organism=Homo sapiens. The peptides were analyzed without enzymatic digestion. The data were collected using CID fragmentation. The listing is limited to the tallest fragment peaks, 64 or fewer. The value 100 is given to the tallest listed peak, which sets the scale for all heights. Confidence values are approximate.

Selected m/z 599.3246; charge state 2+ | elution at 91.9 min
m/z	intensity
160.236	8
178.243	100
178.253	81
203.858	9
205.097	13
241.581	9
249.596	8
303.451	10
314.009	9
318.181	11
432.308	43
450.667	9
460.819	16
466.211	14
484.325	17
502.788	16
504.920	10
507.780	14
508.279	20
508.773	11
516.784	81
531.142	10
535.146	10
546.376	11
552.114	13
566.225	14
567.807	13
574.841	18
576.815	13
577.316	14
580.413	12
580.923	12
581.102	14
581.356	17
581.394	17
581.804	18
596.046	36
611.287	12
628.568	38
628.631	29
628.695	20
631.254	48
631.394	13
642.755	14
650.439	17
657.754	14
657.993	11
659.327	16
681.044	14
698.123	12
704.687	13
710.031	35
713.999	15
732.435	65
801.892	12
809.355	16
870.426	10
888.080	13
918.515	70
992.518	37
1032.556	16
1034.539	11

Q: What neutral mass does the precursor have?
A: Neutral mass: 1196.635 Da; formula: (m/z − 1.00728) × 2.

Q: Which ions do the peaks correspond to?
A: 466.21 = y3; 484.33 = b4; 507.78 = b8-H2O++; 508.28 = b8-NH3++; 516.78 = b8++; 631.39 = b5; 732.44 = b6; 870.43 = y6; 918.52 = b7; 1032.56 = b8

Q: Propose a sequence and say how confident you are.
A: ITLRFTWNF 99%

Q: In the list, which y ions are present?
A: y3 and y6.

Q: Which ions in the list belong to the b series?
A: b4, b5, b6, b7 and b8.

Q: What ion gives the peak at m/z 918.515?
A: m/z 918.515 = b7; the first 7 residues (ITLRFTW), charge 1+.